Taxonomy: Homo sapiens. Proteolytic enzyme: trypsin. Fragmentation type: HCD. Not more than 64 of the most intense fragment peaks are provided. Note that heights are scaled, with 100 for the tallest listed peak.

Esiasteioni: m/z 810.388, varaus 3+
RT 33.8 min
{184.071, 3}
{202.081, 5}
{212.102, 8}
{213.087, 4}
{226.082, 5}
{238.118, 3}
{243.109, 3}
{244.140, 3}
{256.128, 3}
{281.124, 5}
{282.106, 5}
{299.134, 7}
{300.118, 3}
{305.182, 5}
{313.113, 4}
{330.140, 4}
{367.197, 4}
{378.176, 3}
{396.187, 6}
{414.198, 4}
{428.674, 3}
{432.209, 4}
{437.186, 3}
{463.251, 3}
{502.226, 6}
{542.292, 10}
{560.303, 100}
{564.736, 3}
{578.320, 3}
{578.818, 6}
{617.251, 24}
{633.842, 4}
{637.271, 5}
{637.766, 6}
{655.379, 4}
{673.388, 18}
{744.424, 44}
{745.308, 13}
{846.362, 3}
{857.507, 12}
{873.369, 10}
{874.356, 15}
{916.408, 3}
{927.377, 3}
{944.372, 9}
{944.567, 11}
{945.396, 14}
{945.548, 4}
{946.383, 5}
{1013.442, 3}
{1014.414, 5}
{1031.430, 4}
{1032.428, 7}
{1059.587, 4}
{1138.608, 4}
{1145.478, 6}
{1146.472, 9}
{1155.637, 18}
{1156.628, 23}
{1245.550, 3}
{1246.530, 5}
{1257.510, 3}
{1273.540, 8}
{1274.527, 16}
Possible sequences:
- SREEDQQ[Deamidated]ASNQPNSIALPGTSAK (strong, 90%)
Modified residues: deamidation on Q7
Chemical formula: C98H161N31O41
Calculated monoisotopic mass: 2428.1466 Da
Matched intensity: 74%
Source protein: Developmental pluripotency-associated protein 4 (DPPA4, Q7L190)
Protein positions: 25-47
Protein's organism: Homo sapiens
Peak labels: y3 at 305.182, y5 at 463.251, y6 at 560.303, y7 at 673.388, y8 at 744.424, y9 at 857.507, y12 at 1155.637, y12²⁺ at 578.320, b2 at 244.140, b4 at 502.226, b5 at 617.251, b6 at 745.308, b7 at 874.356, b8 at 945.396, b9 at 1032.428, b10 at 1146.472, b11 at 1274.527, b11²⁺ at 637.766, y6-H2O at 542.292, y7-H2O at 655.379, y12-NH3 at 1138.608, y13-NH3²⁺ at 633.842, b7-H2O²⁺ at 428.674, b8-H2O at 927.377, b9-H2O at 1014.414, b10-H2O²⁺ at 564.736, b11-NH3 at 1257.510, a7 at 846.362, a11 at 1246.530, internal SN-H2O at 184.071, internal SN at 202.081, internal PN at 212.102, internal PGT-H2O at 238.118, internal NQ at 243.109, internal PGT at 256.128, internal PNS-H2O at 281.124, internal PNS at 299.134, internal SNQ at 330.140, internal PGTSA at 414.198